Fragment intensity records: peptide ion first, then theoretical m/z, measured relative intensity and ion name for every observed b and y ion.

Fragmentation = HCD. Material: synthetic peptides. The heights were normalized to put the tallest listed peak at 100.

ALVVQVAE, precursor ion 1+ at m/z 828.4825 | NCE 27
- ion at 148.060, 6 [y1]
- ion at 185.128, 20 [b2]
- ion at 219.098, 9 [y2]
- ion at 284.197, 100 [b3]
- ion at 318.166, 8 [y3]
- ion at 383.265, 63 [b4]
- ion at 446.225, 29 [y4]
- ion at 511.324, 92 [b5]
- ion at 545.293, 14 [y5]
- ion at 610.392, 77 [b6]
- ion at 644.361, 2 [y6]
- ion at 681.429, 21 [b7]

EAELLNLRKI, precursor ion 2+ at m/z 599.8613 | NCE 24
- ion at 132.102, 22 [y1]
- ion at 201.087, 19 [b2]
- ion at 260.197, 17 [y2]
- ion at 330.130, 48 [b3]
- ion at 416.298, 20 [y3]
- ion at 435.300, 21 [y7 2+]
- ion at 443.214, 27 [b4]
- ion at 470.267, 10 [b8 2+]
- ion at 499.821, 48 [y8 2+]
- ion at 529.382, 13 [y4]
- ion at 534.314, 33 [b9 2+]
- ion at 535.340, 30 [y9 2+]
- ion at 556.298, 23 [b5]
- ion at 643.425, 100 [y5]
- ion at 756.509, 96 [y6]
- ion at 869.593, 46 [y7]
- ion at 939.526, 38 [b8]
- ion at 998.636, 28 [y8]

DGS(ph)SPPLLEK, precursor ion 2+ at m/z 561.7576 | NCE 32
- ion at 147.113, 11 [y1]
- ion at 173.056, 8 [b2]
- ion at 276.155, 10 [y2]
- ion at 300.192, 1 [y5 2+]
- ion at 340.054, 4 [b3]
- ion at 348.718, 29 [y6 2+]
- ion at 389.239, 10 [y3]
- ion at 502.324, 5 [y4]
- ion at 599.376, 43 [y5]
- ion at 696.429, 100 [y6]
- ion at 783.461, 12 [y7]